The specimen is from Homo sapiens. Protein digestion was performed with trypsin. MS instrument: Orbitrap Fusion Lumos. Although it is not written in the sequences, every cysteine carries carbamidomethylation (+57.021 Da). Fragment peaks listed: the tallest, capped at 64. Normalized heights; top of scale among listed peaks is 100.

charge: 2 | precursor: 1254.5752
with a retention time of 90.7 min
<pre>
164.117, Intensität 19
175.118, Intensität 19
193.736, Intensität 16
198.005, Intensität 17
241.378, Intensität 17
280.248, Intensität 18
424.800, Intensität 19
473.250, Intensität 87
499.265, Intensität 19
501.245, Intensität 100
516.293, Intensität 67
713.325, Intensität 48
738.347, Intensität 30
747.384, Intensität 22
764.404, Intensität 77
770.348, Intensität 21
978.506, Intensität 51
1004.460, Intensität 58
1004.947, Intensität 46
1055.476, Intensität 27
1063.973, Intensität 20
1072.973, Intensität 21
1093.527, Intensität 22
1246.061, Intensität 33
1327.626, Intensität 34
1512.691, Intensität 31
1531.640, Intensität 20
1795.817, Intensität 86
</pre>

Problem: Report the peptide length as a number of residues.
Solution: 22 residues long.

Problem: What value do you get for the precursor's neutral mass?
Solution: Result 2507.136 Da; calc: (m/z − 1.00728) × 2.

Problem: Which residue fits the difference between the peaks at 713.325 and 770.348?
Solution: Observed difference: 57.023. Matching residue: glycine (G). Residue mass: 57.021.

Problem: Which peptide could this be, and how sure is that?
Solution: VTYHPDGPEGQAYDVDFTPPFR (firm)

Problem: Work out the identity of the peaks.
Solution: y1 (175.118) | a4 (473.250) | y4-17 (499.265) | b4 (501.245) | y4 (516.293) | b6 (713.325) | y6-17 (747.384) | y6 (764.404) | b7 (770.348) | y8 (978.506) | y18^2+ (1004.460) | y19-18^2+ (1063.973) | y19^2+ (1072.973) | y9 (1093.527) | p-17^2+ (1246.061) | y11 (1327.626) | y13 (1512.691) | y16 (1795.817)

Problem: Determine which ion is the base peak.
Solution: The peak at m/z 501.245 belongs to b4, i.e. the first 4 residues (VTYH), charge 1+.

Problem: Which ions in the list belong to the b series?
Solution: b4, b6 and b7.

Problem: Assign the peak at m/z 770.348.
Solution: That peak, m/z 770.348, is b7: the first 7 residues (VTYHPDG), charge 1+.

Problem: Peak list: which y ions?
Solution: y1, y4, y6, y8, y9, y11, y13, y16, y18 and y19.